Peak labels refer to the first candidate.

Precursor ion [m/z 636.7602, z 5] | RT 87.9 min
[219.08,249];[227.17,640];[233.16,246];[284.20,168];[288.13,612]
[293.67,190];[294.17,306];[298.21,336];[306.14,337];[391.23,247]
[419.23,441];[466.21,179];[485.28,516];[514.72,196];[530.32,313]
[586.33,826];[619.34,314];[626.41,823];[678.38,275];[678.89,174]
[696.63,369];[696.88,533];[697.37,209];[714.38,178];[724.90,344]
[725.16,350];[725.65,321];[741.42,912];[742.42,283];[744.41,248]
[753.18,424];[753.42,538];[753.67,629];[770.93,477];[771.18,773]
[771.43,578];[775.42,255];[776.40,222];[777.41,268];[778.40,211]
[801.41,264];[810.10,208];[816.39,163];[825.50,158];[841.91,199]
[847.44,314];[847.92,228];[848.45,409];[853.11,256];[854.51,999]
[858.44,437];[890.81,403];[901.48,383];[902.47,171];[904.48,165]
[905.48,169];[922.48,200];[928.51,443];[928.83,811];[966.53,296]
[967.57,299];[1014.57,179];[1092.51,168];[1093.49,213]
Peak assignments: 901.48 is y8 | 1014.57 is y9 | 678.38 is y12^2+ | 801.41 is y14^2+ | 858.44 is y15^2+ | 922.48 is y16^2+ | 810.10 is y21^3+ | 853.11 is y22^3+ | 890.81 is y23^3+ | 928.51 is y24^3+ | 284.20 is b3 | 904.48 is b16-17^2+
Rank 1: VALLLLEKEVLDKNDMVELLGPRPFAEK (0.90)
Elemental formula: C145H243N35O42S
Intensity explained: 15%
Backbone bonds with an ion: 11 of 27
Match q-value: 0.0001
From protein: Mitochondrial inner membrane m-AAA protease component AFG3L2 (AFG3L2, Q9Y4W6)
Protein positions: 726-753
Organism: Homo sapiens
Neutral mass: 3178.765 Da

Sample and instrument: Sample from Homo sapiens. The sample: strain: HEK293; material: cell lysate; extract: GFP-Trap affinity pull-down. Proteins were proteolysed with trypsin. Instrument and fragmentation method: Q Exactive HF-X, HCD.